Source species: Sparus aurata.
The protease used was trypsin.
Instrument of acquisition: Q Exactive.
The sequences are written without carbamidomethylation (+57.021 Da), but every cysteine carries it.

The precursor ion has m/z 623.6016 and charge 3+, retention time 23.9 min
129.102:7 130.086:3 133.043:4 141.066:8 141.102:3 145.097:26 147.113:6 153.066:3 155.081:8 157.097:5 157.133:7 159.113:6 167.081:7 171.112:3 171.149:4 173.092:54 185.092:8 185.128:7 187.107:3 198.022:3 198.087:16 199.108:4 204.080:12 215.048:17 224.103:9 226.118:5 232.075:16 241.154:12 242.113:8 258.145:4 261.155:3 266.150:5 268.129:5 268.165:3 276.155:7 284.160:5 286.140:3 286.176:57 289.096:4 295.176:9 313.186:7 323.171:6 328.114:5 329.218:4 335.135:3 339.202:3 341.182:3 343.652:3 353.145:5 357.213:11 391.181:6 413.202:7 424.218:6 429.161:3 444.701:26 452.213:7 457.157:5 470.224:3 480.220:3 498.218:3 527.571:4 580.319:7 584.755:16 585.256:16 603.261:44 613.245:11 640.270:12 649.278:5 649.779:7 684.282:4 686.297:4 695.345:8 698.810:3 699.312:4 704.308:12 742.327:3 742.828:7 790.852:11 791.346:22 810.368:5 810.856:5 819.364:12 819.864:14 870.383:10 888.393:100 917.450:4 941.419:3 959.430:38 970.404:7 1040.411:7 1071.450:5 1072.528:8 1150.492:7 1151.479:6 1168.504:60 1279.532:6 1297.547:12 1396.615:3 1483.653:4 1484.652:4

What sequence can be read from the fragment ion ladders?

Given a precursor m/z of 623.6016 and a charge of 3+, the neutral mass equals 1867.783 Da.

y series read C-terminus first; origin at water plus a proton (19.018):
y1 147.113: +128.095 = K
y2 261.155: +114.042 = N
y3 424.218: +163.063 = Y
y4 580.319: +156.101 = R
y5 695.345: +115.026 = D
y6 810.368: +115.023 = D
y7 970.404: +160.036 = C(+57.02)
y8 1071.450: +101.046 = T
y9 1168.504: +97.054 = P
y10 1297.547: +129.043 = E
y11 1396.615: +99.068 = V
y12 1483.653: +87.038 = S
Subtracting the last y ion from MH+: 385.14 = residues not identified by this step

b ions: N-terminus first, starting mass one proton (1.007):
b2 232.075: +231.068 = perhaps A + C(+57.02) (order unknown)
b3 289.096: +57.021 = G

The complement of y 1483.653 lies 97.05 from b 289.096: P

Reading, N- to C-terminus: <gap 231.068>GPSVEPTCDDRYNK (unresolved stretches are given as masses).

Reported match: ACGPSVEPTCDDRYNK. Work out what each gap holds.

Gap 231.068 -> AC(+57.02) (231.068)
Its calculated mass is 1867.783 Da, and the precursor gives 1867.783.

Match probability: 0.99
Peak annotations: y1-H2O 129.102 | y1-NH3 130.086 | imm. C(cam) 133.043 | y1 147.113 | a2 204.080 | int GPS-H2O 224.103 | b2 232.075 | int GPS 242.113 | y2 261.155 | int PSV-H2O 266.150 | int PSV 284.160 | b3 289.096 | int GPSV 341.182 | int PSVE 413.202 | y3 424.218 | y13 3+ 527.571 | y4 580.319 | y9 2+ 584.755 | y9 2+ isotope 585.256 | y10-H2O 2+ 640.270 | y10 2+ 649.278 | y10 2+ isotope 649.779 | y5 695.345 | y11 2+ 698.810 | y11 2+ isotope 699.312 | y12 2+ 742.327 | y13 2+ 790.852 | y6 810.368 | y14-NH3 2+ 810.856 | y14 2+ 819.364 | y14 2+ isotope 819.864 | y7 970.404 | y8 1071.450 | y9-H2O 1150.492 | y9-NH3 1151.479 | y9 1168.504 | y10-H2O 1279.532 | y10 1297.547 | y11 1396.615 | y12 1483.653 | y12 isotope 1484.652
Likely co-fragmented peptide: TAIAPSTPDDEK, 2+, precursor 622.80. Ions: b2 173.092 | y2 276.155 | b3 286.176 | b4 357.213 | y3 391.181 | y5 603.261 | y6 704.308 | y7 791.346 | y8 888.393 | y9 959.430